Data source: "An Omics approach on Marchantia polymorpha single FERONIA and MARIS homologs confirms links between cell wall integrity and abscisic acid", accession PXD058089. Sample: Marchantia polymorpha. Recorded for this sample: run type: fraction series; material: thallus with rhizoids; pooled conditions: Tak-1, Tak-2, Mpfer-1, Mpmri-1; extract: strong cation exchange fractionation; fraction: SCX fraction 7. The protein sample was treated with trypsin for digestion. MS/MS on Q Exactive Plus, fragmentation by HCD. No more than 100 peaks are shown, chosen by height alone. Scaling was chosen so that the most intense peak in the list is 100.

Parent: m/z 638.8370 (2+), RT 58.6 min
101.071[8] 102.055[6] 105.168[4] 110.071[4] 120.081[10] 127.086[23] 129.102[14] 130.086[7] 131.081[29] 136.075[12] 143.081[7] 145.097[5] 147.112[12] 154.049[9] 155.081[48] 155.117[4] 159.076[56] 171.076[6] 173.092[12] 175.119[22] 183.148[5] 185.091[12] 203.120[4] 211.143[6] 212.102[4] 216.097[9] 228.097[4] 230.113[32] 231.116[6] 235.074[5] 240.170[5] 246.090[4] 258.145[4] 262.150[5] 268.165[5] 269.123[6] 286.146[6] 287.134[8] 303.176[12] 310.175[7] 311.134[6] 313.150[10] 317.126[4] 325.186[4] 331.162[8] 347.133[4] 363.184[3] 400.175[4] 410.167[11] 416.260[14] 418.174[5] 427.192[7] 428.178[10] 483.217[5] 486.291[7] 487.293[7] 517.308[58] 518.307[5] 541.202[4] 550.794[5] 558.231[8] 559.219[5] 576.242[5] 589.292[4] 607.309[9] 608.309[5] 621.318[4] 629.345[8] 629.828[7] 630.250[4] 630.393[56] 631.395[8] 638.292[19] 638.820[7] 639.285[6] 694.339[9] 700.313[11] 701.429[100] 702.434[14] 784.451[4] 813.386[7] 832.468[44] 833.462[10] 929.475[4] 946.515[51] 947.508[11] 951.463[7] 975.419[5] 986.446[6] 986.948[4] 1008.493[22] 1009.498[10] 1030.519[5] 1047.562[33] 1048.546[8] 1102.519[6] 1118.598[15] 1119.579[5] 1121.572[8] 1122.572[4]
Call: SAATNMAITLQR
Reliability: confident
Theoretical neutral mass: 1275.6605 Da
Error: -0.8 ppm
Explained intensity: 63%
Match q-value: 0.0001
Neutral mass: 1275.659 Da
Stretches of unproven order: S1-A2
Peak identities:
m/z 701.429: y6
m/z 517.308: y4
m/z 159.076: b2
m/z 630.393: y5
m/z 946.515: y8
m/z 155.081: int AT-H2O
m/z 832.468: y7
m/z 1047.562: y9
m/z 230.113: b3
m/z 131.081: a2
m/z 175.119: y1
m/z 1118.598: y10
m/z 702.434: y6 M+1
m/z 416.260: y3
m/z 173.092: int AT
m/z 303.176: y2
m/z 313.150: b4-H2O
m/z 428.178: b5-NH3
m/z 216.097: int TN
m/z 558.231: b6-H2O
m/z 287.134: int ATN
m/z 331.162: b4
m/z 631.395: y5 M+1
m/z 101.071: Q immonium
m/z 629.828: prec-H2O^2
m/z 427.192: b5-H2O
m/z 143.081: int AA
m/z 269.123: int ATN-H2O
m/z 231.116: b3 M+1
m/z 145.097: int AT-CO
m/z 559.219: b6-NH3
m/z 550.794: y10-H2O^2
m/z 576.242: b6
m/z 518.307: y4 M+1
m/z 418.174: int ATNM
m/z 246.090: int NM
m/z 212.102: b3-H2O
m/z 929.475: y8-NH3
m/z 630.250: b7-NH3
m/z 317.126: int NMA